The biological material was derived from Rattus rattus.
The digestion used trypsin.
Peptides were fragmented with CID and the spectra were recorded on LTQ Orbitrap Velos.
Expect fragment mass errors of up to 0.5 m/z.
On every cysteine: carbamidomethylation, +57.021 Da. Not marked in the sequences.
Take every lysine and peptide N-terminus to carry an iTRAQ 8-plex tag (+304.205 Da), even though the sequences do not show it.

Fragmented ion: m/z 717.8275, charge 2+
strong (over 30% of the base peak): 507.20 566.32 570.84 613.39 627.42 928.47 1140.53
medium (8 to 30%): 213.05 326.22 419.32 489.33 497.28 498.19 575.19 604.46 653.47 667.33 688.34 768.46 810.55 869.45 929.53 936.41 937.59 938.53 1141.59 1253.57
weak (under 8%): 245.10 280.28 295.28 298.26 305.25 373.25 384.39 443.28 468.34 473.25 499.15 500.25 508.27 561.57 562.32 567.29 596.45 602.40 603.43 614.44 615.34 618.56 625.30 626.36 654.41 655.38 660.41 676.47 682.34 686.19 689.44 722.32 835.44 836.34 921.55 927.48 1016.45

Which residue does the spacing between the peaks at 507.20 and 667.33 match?
The residue mass of cysteine (C) with carbamidomethylation is 160.03, which matches the gap of 160.13.

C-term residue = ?
The residue is tyrosine (Y).

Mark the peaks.
* 295.28 = y2
* 419.32 = b1
* 489.33 = y4-H2O
* 507.20 = y4
* 508.27 = y4 iso1
* 566.32 = b2
* 567.29 = b2 iso1
* 653.47 = b3
* 667.33 = y5
* 768.46 = b4
* 869.45 = y7
* 928.47 = b5
* 929.53 = b5 iso1
* 1016.45 = y8
* 1140.53 = b7
* 1141.59 = b7 iso1
* 1253.57 = b8

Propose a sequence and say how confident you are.
NFSDCPDIY
Est. probability: 0.99
Other candidates: none found

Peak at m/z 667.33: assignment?
The ion y5 accounts for m/z 667.33: the last 5 residues (CPDIY), charge 1+.

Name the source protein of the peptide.
Oxysterol-binding protein (Osbpl2, A6KMB6, Rattus norvegicus), residues 475 to 483.